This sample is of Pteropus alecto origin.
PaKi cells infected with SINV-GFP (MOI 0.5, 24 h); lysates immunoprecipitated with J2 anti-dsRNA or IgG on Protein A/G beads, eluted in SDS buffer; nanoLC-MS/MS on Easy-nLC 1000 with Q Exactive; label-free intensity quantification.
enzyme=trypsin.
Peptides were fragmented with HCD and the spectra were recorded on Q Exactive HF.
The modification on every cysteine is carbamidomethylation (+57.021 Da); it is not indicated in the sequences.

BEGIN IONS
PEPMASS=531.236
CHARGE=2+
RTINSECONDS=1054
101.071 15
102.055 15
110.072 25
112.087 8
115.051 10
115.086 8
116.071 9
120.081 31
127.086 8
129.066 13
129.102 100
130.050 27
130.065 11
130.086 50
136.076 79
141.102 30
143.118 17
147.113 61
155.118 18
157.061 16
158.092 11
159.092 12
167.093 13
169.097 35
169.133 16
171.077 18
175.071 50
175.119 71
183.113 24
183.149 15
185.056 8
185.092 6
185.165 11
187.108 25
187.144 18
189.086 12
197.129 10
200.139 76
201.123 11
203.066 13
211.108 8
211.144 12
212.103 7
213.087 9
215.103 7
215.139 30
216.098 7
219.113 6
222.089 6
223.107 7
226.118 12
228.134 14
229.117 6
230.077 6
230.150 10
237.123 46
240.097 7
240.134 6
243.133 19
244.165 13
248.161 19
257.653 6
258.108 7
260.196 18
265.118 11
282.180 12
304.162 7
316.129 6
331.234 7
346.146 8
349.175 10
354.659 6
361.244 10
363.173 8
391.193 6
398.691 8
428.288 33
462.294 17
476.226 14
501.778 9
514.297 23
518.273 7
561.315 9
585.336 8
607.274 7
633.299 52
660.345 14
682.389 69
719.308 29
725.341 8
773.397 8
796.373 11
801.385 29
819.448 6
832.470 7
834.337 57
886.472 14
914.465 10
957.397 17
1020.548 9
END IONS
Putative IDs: {"NLDNEWDR": 0.85, "something else": 0.15}
Molecular formula: C44H64N14O17
Cleavages seen: 4 of 7
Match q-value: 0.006
Organism: Pteropus alecto
Precursor neutral mass: 1060.457 Da
Order taken from the database: N1-L2, N4-E5, W6-D7
Fragment annotation: 175.119 y1 | 476.226 y3 | 719.308 y5 | 834.337 y6 | 228.134 b2 | 158.092 y1-NH3 | 211.108 b2-NH3 | 200.139 a2 | 102.055 Imm-E | 112.087 Imm-R-NH3 | 159.092 Imm-W